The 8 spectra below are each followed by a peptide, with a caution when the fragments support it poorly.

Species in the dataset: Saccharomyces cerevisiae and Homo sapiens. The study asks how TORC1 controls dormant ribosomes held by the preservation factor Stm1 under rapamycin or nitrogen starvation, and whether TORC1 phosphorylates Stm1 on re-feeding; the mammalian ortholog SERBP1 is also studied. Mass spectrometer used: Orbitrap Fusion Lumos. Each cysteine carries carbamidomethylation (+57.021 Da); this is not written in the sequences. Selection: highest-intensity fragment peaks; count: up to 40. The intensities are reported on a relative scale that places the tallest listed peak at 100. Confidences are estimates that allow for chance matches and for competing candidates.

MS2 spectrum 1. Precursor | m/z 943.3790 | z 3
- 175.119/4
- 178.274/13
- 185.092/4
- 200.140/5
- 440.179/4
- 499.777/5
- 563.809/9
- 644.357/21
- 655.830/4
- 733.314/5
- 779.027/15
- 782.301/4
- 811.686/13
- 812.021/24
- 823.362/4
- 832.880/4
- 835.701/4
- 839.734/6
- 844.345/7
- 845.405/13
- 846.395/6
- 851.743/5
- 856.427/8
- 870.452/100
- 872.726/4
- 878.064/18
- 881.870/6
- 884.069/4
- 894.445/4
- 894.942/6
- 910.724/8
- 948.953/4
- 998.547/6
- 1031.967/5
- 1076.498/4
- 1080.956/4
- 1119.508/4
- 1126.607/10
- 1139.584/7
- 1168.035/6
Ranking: unknown
Measured neutral mass: 2827.115 Da

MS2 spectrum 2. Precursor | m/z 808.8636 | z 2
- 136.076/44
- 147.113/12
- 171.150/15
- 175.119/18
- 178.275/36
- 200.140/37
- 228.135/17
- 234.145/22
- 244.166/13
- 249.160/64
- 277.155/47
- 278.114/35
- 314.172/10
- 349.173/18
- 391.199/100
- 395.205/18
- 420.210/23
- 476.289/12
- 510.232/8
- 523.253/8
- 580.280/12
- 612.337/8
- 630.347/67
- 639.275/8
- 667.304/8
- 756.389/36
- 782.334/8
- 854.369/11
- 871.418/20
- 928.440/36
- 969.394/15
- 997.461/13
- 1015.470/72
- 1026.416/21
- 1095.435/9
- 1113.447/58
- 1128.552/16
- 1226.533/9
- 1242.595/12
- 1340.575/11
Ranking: no peptide assigned
Measured neutral mass: 1615.713 Da

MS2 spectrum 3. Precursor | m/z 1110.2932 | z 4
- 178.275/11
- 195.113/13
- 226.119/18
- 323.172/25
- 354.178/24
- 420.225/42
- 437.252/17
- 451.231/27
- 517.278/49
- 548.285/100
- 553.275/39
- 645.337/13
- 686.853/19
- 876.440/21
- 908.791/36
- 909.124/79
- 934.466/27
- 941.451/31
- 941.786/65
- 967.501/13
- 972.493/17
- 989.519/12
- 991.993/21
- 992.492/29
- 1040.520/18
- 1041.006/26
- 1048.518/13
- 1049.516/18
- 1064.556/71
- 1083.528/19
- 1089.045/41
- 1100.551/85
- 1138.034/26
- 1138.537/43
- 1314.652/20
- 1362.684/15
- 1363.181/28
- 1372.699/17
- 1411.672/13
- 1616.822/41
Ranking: unknown
Measured neutral mass: 4437.144 Da

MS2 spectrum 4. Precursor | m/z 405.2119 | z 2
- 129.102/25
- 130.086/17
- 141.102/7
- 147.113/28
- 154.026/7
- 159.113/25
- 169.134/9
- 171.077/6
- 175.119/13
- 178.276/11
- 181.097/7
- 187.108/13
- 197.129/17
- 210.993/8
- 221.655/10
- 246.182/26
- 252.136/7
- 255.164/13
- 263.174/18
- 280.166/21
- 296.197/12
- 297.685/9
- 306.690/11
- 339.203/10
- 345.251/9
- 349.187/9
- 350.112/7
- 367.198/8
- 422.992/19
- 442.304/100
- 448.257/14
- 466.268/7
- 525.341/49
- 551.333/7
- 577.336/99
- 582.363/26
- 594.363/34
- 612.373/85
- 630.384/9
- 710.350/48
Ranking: {"VST[Phospho]PVVK": "99%"}
Chemical formula: C33H61N8O13P; Theoretical neutral mass: 808.4096 Da; Intensity explained: 61%; Measured neutral mass: 808.409 Da
What each peak is: 129.102 = y1-H2O, 130.086 = y1-NH3, 147.113 = y1, 159.113 = a2, 169.134 = int(PV-CO), 187.108 = b2, 197.129 = int(PV), 221.655 = y4²⁺, 246.182 = y2, 263.174 = y5-H3PO4²⁺, 296.197 = int(PVV), 306.690 = y6-H3PO4²⁺, 345.251 = y3, 350.112 = b3-H2O, 367.198 = b4-H3PO4, 442.304 = y4, 466.268 = b5-H3PO4, 525.341 = y5-H3PO4, 612.373 = y6-H3PO4, 710.350 = y6

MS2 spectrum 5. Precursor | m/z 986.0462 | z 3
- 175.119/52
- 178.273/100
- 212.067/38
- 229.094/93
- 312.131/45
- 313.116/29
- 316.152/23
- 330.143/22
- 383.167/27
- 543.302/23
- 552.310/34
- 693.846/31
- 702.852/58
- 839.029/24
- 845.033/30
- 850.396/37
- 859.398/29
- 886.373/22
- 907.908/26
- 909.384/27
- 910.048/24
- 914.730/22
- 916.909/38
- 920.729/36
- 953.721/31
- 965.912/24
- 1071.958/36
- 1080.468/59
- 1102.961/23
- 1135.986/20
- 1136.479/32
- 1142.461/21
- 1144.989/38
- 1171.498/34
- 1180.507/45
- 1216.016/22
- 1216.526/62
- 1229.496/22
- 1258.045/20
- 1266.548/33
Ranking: no reliable match
Measured neutral mass: 2955.117 Da

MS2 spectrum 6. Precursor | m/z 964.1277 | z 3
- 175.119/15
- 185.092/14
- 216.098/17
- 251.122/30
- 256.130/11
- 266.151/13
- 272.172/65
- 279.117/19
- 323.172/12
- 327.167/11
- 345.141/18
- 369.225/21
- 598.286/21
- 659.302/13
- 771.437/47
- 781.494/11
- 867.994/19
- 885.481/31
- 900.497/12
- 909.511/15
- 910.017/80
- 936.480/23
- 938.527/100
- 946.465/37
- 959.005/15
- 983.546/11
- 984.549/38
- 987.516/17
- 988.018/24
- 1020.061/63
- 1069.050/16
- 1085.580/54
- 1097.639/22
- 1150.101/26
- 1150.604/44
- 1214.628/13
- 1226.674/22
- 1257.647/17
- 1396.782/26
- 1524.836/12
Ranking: no peptide assigned
Measured neutral mass: 2889.361 Da

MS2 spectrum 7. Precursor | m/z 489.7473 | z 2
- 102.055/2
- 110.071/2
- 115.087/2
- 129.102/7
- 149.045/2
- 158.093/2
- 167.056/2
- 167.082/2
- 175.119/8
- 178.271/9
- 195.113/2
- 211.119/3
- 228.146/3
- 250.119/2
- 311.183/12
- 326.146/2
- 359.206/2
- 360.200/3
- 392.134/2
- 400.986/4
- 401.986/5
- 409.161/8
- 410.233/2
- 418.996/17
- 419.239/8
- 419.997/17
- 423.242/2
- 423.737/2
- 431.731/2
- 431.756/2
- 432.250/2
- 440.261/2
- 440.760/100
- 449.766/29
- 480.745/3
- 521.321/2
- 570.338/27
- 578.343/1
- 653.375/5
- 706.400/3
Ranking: no peptide assigned
Measured neutral mass: 977.480 Da

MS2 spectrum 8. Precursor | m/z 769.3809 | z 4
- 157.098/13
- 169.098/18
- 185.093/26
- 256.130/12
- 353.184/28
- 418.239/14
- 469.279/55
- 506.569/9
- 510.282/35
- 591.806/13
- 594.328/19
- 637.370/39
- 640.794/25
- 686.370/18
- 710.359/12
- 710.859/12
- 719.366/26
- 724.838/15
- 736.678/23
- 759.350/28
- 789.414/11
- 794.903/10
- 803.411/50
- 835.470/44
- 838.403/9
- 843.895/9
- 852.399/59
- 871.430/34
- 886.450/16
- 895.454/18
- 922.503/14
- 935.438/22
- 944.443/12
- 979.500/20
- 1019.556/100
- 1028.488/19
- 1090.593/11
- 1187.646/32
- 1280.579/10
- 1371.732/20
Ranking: unidentified
Measured neutral mass: 3073.494 Da